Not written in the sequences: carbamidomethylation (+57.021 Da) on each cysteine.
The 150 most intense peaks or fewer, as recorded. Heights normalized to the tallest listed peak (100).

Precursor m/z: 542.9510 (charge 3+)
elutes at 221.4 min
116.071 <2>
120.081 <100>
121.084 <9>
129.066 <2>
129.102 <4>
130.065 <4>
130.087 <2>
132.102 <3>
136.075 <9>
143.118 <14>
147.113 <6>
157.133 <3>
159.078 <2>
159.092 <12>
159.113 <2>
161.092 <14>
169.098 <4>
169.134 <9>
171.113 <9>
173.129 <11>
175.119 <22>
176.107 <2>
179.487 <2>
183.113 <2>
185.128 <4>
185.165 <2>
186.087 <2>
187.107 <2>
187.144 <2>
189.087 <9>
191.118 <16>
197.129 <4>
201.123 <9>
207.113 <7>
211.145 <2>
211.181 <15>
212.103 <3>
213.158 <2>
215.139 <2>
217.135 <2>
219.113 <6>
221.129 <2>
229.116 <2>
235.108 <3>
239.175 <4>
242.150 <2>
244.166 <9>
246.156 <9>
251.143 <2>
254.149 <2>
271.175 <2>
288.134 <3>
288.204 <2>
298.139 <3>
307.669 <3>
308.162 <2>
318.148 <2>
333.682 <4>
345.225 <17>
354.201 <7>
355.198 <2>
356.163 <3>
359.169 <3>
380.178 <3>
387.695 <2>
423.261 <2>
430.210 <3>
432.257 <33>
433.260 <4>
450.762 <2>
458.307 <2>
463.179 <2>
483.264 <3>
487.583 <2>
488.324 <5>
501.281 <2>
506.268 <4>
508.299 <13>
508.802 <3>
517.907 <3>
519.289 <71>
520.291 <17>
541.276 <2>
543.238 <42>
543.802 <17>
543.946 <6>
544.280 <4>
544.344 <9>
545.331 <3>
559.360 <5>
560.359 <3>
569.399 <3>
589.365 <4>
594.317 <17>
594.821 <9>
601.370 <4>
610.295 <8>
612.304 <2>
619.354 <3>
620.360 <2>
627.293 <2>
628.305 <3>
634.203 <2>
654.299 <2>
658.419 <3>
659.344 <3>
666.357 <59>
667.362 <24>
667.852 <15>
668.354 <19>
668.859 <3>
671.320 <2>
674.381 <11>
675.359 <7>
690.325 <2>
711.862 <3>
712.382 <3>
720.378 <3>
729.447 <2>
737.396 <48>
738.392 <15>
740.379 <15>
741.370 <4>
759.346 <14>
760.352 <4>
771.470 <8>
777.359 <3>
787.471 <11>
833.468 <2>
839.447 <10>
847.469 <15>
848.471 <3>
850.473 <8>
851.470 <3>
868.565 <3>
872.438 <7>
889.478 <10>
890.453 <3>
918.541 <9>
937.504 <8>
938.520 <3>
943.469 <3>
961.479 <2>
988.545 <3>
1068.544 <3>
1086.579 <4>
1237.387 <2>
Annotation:
- 120.081: imm(F)
- 121.084: imm(F)+i
- 143.118: a2
- 157.133: int LA-CO
- 159.092: imm(W)
- 159.113: int SV-CO
- 169.098: int SV-H2O
- 171.113: b2
- 173.129: int SL-CO
- 175.119: y1
- 183.113: int SL-H2O
- 185.128: int LA
- 187.107: int SV
- 191.118: int AF-CO
- 201.123: int SL
- 207.113: int FS-CO
- 219.113: int AF
- 235.108: int FS
- 244.166: a3
- 246.156: y2
- 251.143: y5-H2O(2+)
- 254.149: b3-H2O
- 288.134: int TW
- 333.682: y6(2+)
- 345.225: y3
- 355.198: b4-H2O
- 432.257: y4
- 433.260: y4+i
- 501.281: y5-H2O
- 519.289: y5
- 520.291: y5+i
- 541.276: b5-H2O
- 666.357: y6
- 667.362: y6+i
- 690.325: b6
- 737.396: y7
- 759.346: b7-H2O
- 760.352: b7-H2O+i
- 777.359: b7
- 850.473: y8
- 851.470: y8+i
- 872.438: b8-H2O
- 890.453: b8
- 937.504: y9
- 943.469: b9-H2O
- 961.479: b9
- 1068.544: y10
Top candidate: IGTTWMSLAFSSVAR
Probability correct: 0.99
Mods: none; Chemical formula: C73H115N19O21S; Calculated monoisotopic mass: 1625.8236 Da; Precursor error: +4.7 ppm; Intensity explained: 53%; Backbone bonds with an ion: 11 of 14; Residues the ladder does not order: I1-G2, T3-W5

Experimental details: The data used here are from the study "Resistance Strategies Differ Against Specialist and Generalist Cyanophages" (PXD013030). Experimental condition: organism: Synechococcus; treatment: cyanophage infection. The digestion used trypsin. MS/MS on Q Exactive, fragmentation by HCD.